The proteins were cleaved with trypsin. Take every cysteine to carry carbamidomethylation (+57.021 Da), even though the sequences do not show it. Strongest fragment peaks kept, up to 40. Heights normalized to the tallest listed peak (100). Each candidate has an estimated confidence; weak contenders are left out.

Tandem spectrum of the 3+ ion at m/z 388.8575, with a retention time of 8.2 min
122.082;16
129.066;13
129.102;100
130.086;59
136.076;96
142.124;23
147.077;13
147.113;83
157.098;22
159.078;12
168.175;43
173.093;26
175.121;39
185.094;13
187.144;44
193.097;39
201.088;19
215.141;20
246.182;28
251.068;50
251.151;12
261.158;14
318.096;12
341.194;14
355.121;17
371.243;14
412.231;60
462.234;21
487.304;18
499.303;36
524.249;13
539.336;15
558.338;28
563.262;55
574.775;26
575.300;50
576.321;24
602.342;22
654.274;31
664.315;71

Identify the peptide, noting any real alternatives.
GCHLEGVAGHK (firm, 99%)

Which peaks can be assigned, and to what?
129.102 -> y1-18; 130.086 -> y1-17; 147.113 -> y1; 341.194 -> y3; 355.121 -> b3; 412.231 -> y4; 654.274 -> b6

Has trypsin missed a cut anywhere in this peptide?
None present.

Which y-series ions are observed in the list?
y1, y3 and y4.

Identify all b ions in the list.
b3 and b6.